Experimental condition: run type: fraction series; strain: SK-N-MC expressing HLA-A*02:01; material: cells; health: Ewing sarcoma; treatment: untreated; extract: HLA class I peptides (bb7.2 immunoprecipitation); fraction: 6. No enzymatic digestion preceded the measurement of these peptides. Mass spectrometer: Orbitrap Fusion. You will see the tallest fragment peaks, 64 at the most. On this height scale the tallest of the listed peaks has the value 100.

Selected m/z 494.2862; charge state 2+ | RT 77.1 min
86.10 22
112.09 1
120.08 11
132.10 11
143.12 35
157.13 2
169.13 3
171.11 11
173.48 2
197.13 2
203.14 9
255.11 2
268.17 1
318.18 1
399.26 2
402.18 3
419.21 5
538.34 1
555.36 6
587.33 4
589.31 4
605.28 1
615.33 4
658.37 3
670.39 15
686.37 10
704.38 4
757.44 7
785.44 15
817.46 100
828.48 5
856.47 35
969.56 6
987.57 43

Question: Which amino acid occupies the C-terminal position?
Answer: The residue is leucine or isoleucine (L/I).

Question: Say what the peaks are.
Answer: {"y1 +I": 132.10, "y2 +A": 203.14, "y4 +PV": 399.26, "y5 +R": 555.36, "y6 +D": 670.39, "y7 +F": 817.46, "b2 +GI": 171.11, "b3 +F": 318.18, "b5 +DR": 589.31, "b6 +P": 686.37, "b7 +V": 785.44, "b8 +A": 856.47, "y5-NH3": 538.34, "a2": 143.12, "a6": 658.37, "a7": 757.44, "a8": 828.48, "prec": 987.57, "internal PV-CO": 169.13, "internal PV": 197.13, "internal PVA": 268.17, "internal FDR": 419.21, "imm. L/I": 86.10, "imm. R-NH3": 112.09, "imm. F": 120.08}

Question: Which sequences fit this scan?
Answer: GIFDRPVAI (0.99)